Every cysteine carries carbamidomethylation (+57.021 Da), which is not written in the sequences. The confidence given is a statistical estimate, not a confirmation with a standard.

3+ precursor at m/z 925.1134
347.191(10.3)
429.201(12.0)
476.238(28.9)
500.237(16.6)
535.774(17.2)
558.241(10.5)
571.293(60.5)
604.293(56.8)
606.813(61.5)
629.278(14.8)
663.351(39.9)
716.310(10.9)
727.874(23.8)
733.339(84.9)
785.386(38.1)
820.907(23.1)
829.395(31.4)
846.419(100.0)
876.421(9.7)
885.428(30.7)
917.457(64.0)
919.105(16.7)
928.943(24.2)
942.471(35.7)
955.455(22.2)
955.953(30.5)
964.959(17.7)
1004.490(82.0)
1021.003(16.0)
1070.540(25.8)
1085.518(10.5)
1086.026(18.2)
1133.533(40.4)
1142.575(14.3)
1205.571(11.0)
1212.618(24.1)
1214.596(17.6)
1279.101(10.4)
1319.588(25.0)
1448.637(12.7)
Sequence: AELEKEELQAALEDAESALEQEEAK 0.99
Chemical formula: C116H189N29O49 | Theoretical neutral mass: 2772.3189 Da | Precursor error: -0.2 ppm | Matched intensity: 93% | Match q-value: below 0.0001 | Order not shown by the fragments: A1-E7, E23-K25
Identified fragments:
347.191(10.3) <y3>
429.201(12.0) <int(ALED)>
476.238(28.9) <y4>
500.237(16.6) <int(EELQ)>
535.774(17.2) <b9^2>
558.241(10.5) <unassigned>
571.293(60.5) <b10^2>
604.293(56.8) <y5>
606.813(61.5) <b11^2>
629.278(14.8) <unassigned>
663.351(39.9) <b12^2>
716.310(10.9) <y6-NH3>
727.874(23.8) <b13^2>
733.339(84.9) <y6>
785.386(38.1) <b14^2>
820.907(23.1) <b15^2>
829.395(31.4) <b7>
846.419(100.0) <y7>
876.421(9.7) <b16-H2O^2>
885.428(30.7) <b16^2>
917.457(64.0) <y8>
919.105(16.7) <parent-H2O^3>
928.943(24.2) <b17^2>
942.471(35.7) <b8>
955.455(22.2) <b18-H2O^2>
955.953(30.5) <b18-NH3^2>
964.959(17.7) <unassigned>
1004.490(82.0) <y9>
1021.003(16.0) <b19^2>
1070.540(25.8) <b9>
1085.518(10.5) <b20^2>
1086.026(18.2) <b20^2 M+1>
1133.533(40.4) <y10>
1142.575(14.3) <unassigned>
1205.571(11.0) <b22-NH3^2>
1212.618(24.1) <b11>
1214.596(17.6) <unassigned>
1279.101(10.4) <unassigned>
1319.588(25.0) <y12>
1448.637(12.7) <y13>

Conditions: Origin (species): Adineta vaga. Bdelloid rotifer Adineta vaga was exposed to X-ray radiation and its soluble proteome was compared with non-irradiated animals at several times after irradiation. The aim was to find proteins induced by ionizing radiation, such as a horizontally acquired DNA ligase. Sample details: material: whole animal soluble protein extract. For digestion, trypsin was used. Mass spectrometer used: timsTOF Pro.